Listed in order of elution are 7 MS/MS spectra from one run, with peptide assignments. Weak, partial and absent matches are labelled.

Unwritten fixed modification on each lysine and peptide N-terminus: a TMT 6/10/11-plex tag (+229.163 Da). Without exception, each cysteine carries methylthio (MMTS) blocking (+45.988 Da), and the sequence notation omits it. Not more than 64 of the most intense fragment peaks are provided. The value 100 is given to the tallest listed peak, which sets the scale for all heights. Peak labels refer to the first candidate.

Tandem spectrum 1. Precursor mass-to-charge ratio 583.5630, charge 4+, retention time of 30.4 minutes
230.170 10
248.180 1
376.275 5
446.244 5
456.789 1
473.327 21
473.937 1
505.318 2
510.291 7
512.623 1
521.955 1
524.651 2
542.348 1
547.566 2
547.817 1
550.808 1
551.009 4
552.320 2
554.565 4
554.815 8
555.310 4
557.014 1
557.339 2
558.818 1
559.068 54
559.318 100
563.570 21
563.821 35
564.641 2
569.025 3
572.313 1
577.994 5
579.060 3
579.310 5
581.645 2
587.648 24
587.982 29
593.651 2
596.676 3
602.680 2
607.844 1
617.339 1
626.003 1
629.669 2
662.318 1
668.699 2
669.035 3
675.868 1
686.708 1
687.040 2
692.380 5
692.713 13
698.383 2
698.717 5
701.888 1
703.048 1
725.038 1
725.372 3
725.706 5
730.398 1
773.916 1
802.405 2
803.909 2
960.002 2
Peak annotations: 230.170: tag ion, 376.275: y1, 446.244: b2, 473.327: y2, 473.937: b8+++, 510.291: b5++, 521.955: b10+++, 542.348: y3-H3PO4, 558.818: b6++, 559.068: precursor-H3PO4++++, 559.318: y8-H3PO4++, 564.641: b11+++, 579.060: precursor-H2O++++, 579.310: precursor-NH3++++, 607.844: y9-H3PO4++, 662.318: b4, 701.888: b8-NH3++, 730.398: b9-NH3++, 773.916: b10-NH3++
Leading candidate: TDSEKPFRGSQS[Phospho]PK - 85%; or TDSEKPFRGS[Phospho]QSPK - 15%
The peaks do not settle the modification site.
Modifications: phosphorylation on S12; Elemental formula: C90[13C]12H167N23[15N]3O33P; Calculated mass: 2330.2240 Da; Precursor error: -0.5 ppm

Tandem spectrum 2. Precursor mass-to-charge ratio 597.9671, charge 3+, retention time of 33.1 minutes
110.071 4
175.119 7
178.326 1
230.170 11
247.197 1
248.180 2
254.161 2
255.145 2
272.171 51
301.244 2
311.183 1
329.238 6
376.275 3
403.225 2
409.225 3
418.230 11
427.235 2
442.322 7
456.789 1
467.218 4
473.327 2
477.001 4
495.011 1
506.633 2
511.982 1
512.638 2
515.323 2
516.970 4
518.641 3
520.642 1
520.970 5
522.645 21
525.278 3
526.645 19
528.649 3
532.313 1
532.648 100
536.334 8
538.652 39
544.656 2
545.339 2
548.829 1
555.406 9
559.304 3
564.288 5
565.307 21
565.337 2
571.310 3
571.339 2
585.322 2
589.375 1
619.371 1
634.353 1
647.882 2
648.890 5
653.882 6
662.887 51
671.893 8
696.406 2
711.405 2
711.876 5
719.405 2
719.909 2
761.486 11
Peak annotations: 110.071: imm(H), 175.119: y1, 230.170: tag ion, 254.161: y2-H2O, 255.145: y2-NH3, 272.171: y2, 301.244: a1, 311.183: int PGR, 329.238: b1, 418.230: y8-H3PO4++, 442.322: b2, 467.218: y8++, 525.278: y5-H3PO4, 536.334: b8-H3PO4++, 555.406: b3, 565.307: precursor-H3PO4+++, 585.322: b8++, 711.876: b11-H3PO4++, 761.486: b5-H3PO4
Leading candidate: VLLHS[Phospho]PGRPSS[Phospho]PR - 98%
Modifications: phosphorylation on S5 and phosphorylation on S11; Elemental formula: C69[13C]4H125N22[15N]O25P2; Calculated mass: 1790.8797 Da; Precursor error: -0.1 ppm

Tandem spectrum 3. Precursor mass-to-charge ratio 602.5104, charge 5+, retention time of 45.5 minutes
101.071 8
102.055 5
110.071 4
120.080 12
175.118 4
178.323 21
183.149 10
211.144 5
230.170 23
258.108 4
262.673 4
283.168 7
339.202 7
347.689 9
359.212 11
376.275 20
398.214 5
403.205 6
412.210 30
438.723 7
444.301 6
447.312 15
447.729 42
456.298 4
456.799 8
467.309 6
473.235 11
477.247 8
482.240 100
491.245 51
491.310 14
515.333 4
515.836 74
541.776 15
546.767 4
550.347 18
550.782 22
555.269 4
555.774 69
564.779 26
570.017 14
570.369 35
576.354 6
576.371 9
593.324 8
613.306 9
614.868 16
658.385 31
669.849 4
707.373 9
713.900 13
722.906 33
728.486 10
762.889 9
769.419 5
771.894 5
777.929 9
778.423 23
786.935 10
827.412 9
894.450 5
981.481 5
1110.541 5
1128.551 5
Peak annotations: 101.071: imm(Q), 102.055: imm(E), 110.071: imm(H), 120.080: imm(F), 183.149: int PL-CO, 211.144: int PL, 230.170: tag ion, 258.108: int QE, 339.202: int PLQ, 347.689: b4++, 359.212: b1, 376.275: y1, 403.205: b5-H2O++, 412.210: b5++, 438.723: b6-H2O++, 447.312: y2, 447.729: b6++, 467.309: y4++, 482.240: b7-H2O++, 491.245: b7++, 515.836: y5++, 550.347: y6-H3PO4++, 555.774: b8-H2O++, 564.779: b8++, 576.354: y3, 593.324: b3, 613.306: b9++, 614.868: y7-H3PO4++, 658.385: y8-H3PO4++, 669.849: b10++, 707.373: y8++, 722.906: y9-H3PO4++, 762.889: y9-H2O++, 771.894: y9++, 786.935: y10-H3PO4++, 827.412: y10-NH3++, 894.450: b6, 981.481: b7, 1110.541: b8-H2O, 1128.551: b8
Leading candidate: EPHTEASFPLQESES[Phospho]PKEAK - 99%
Modifications: phosphorylation on S15; Elemental formula: C121[13C]12H210N28[15N]3O45P; Calculated mass: 3007.5148 Da; Precursor error: +0.3 ppm

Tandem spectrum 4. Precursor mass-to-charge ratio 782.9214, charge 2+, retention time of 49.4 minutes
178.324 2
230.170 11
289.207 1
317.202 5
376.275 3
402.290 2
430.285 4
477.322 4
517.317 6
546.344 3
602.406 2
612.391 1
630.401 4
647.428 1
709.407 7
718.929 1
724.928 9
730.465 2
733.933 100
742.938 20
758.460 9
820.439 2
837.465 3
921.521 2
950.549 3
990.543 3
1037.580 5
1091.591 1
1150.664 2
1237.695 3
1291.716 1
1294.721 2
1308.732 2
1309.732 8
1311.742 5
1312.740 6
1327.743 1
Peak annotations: 230.170: tag ion, 289.207: a1, 317.202: b1, 376.275: y1, 402.290: a2, 430.285: b2, 477.322: y2, 517.317: b3, 546.344: y3-H3PO4, 602.406: a4, 612.391: b4-H2O, 630.401: b4, 709.407: y4-H3PO4, 730.465: a5, 733.933: precursor-H3PO4++, 758.460: b5, 837.465: y5-H3PO4, 921.521: b6, 950.549: y6-H3PO4, 990.543: b7-H3PO4, 1037.580: y7-H3PO4, 1091.591: b8-H3PO4, 1150.664: y8-H3PO4
Leading candidate: SLSLQYS[Phospho]TK - 99%
Modifications: phosphorylation on S7; Elemental formula: C61[13C]8H116N13[15N]2O23P; Calculated mass: 1563.8315 Da; Precursor error: -2.1 ppm

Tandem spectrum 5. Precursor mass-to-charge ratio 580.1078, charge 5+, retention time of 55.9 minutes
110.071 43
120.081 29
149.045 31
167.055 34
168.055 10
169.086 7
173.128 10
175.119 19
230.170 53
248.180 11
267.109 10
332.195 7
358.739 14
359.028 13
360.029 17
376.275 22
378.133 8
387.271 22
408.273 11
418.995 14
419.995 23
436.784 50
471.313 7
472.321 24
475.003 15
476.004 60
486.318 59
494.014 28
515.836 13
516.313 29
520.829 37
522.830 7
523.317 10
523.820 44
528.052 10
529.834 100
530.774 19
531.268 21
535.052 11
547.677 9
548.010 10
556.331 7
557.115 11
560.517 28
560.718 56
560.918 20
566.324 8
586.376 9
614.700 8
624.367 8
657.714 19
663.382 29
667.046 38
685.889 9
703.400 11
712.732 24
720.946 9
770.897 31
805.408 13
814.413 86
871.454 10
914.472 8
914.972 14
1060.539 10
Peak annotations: 110.071: imm(H), 120.081: imm(F), 175.119: y1, 230.170: tag ion, 267.109: int EH, 332.195: y5++, 358.739: b2++, 387.271: y3, 408.273: b3++, 436.784: b4++, 486.318: b5++, 516.313: y4, 520.829: b6-H2O++, 529.834: b6++, 560.517: precursor-H3PO4^5, 560.718: precursor-H3PO4^5 13C, 560.918: precursor-H3PO4^5 13C2, 586.376: b7++, 663.382: y5, 770.897: y13-H3PO4++, 814.413: y14-H3PO4++, 914.472: y16-H3PO4++, 914.972: y16-H3PO4++ 13C
Leading candidate: KEVGVSISGS[Phospho]TVREEHFEVLR - 60%; or KEVGVSISGST[Phospho]VREEHFEVLR - 25%
The peaks do not settle the modification site.

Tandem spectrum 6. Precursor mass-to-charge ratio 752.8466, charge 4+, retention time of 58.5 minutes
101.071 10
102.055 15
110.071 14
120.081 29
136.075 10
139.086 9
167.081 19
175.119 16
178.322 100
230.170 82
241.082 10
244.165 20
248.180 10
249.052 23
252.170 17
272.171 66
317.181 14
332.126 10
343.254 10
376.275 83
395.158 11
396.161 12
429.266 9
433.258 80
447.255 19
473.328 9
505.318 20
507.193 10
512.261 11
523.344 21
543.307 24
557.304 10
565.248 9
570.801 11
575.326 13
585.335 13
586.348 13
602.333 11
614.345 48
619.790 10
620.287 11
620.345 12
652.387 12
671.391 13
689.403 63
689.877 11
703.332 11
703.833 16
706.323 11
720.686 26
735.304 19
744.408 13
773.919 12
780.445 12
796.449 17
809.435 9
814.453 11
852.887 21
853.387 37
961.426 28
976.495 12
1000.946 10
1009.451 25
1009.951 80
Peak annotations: 102.055: imm(E), 175.119: y1, 230.170: tag ion, 272.171: y2, 543.307: b4, 585.335: y5, 586.348: a5, 614.345: b5, 703.332: y12++, 703.833: y12++ 13C, 796.449: b7-H3PO4, 852.887: y15++, 853.387: y15++ 13C, 1000.946: y18-NH3++, 1009.451: y18++
Leading candidate: NAAGAIS[Phospho]PPSEPSDAITCRDDLEAPR - 90%
Modifications: phosphorylation on S7; Elemental formula: C118[13C]4H200N34[15N]O47PS2; Calculated mass: 3007.3619 Da; Precursor error: -1.5 ppm

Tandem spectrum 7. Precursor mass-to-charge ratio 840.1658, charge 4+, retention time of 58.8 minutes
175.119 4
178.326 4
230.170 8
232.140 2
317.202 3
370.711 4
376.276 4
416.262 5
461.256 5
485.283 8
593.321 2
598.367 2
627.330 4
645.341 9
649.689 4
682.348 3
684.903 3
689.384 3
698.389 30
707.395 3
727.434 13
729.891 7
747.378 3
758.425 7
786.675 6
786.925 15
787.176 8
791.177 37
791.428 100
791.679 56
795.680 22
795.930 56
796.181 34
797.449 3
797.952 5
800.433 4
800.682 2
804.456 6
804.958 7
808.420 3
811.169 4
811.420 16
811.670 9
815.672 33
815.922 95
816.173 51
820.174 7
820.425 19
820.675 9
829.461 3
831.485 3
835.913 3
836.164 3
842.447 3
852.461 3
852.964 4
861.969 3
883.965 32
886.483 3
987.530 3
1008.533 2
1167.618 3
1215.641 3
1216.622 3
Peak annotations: 175.119: y1, 230.170: tag ion, 232.140: y2, 317.202: b1, 416.262: y4, 461.256: b3, 485.283: y5-H3PO4, 593.321: y12-H3PO4++, 598.367: y6-H3PO4, 627.330: b5-H2O, 645.341: b5, 698.389: y14-H3PO4++, 729.891: b13++, 747.378: y14++, 758.425: b6, 815.672: precursor-H3PO4++++, 815.922: precursor-H3PO4++++ 13C, 816.173: precursor-H3PO4++++ 13C2, 829.461: b7, 835.913: precursor-NH3++++, 836.164: precursor-NH3++++ 13C, 842.447: b15++, 883.965: b16-H3PO4++, 886.483: b8, 987.530: b9, 1215.641: b11
Leading candidate: SSGPSLAGTVESRPQT[Phospho]PLSEASGRLS[Phospho]ALGR - 75%; or SSGPSLAGTVESRPQT[Phospho]PLSEAS[Phospho]GRLSALGR - 15%
The peaks do not settle the modification site.

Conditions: Derived from Mus musculus. The study asks how the natural compound Corylin delays aging in mice, using proteome, phosphoproteome and lysine acetylome profiling of quadriceps, kidney and liver from male and female mice. Young, aged, and aged Corylin-treated mice are compared, with samples multiplexed by TMT 10-plex labeling alongside a pooled reference channel. These runs are the phosphoproteome part. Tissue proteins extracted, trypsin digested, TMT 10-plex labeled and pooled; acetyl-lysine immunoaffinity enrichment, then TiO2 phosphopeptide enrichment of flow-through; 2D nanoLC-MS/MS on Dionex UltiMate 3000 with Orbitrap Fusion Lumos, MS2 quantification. Sample details: strain: C57BL/6J; material: quadriceps muscle; extract: TiO2 phosphopeptide enrichment (acetyl-lysine flow-through); sex: female; mixed groups: young, aged, aged + Corylin, pooled reference. Protease used: trypsin. Analysis was carried out on Orbitrap Fusion Lumos.